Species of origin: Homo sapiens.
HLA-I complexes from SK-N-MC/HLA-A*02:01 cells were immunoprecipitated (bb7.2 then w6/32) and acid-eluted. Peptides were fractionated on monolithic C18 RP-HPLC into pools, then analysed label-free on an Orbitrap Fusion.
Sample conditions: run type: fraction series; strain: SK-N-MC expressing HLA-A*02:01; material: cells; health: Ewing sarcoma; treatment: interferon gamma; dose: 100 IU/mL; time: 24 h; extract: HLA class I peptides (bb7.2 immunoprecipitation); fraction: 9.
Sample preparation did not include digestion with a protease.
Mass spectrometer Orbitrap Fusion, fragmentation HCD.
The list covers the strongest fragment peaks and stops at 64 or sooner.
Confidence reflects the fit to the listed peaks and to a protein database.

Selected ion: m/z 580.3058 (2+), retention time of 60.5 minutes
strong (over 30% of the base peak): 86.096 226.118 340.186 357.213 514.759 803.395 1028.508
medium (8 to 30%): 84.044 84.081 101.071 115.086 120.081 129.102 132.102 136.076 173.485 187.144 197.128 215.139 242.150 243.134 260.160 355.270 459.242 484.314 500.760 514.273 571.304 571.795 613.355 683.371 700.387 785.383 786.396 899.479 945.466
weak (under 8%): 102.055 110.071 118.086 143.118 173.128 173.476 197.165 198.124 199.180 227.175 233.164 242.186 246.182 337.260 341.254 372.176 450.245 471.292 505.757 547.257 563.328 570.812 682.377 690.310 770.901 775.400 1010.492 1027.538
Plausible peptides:
1. KLIEESCPQL: 0.99
Formula: C50H86N12O17S | Error: +1.4 ppm | Cleavages seen: 8 of 9 | Protein: Anaphase-promoting complex subunit 5 (ANAPC5, Q9UJX4) | Protein's organism: Homo sapiens | Precursor neutral mass: 1158.597 Da | Stretches of unproven order: K1-L2
Marked peaks: 84.044 immonium E-H2O, 84.081 immonium K-NH3, 86.096 immonium L/I, 101.071 immonium Q, 102.055 immonium E, 132.102 y1, 198.124 internal-PQ-CO, 199.180 internal-LI-CO, 226.118 internal-PQ, 227.175 internal-LI, 242.150 y2-H2O, 242.186 b2, 243.134 y2-NH3, 260.160 y2, 337.260 b3-H2O, 340.186 y3-NH3, 355.270 b3, 357.213 y3, 372.176 internal-IEE, 484.314 b4, 505.757 b9-H2O^2, 514.759 b9^2, 547.257 y5, 571.304 parent-H2O^2, 571.795 parent-NH3^2, 613.355 b5, 682.377 b6-H2O, 700.387 b6, 775.400 a7, 785.383 b7-H2O, 803.395 b7, 1010.492 b9-H2O, 1028.508 b9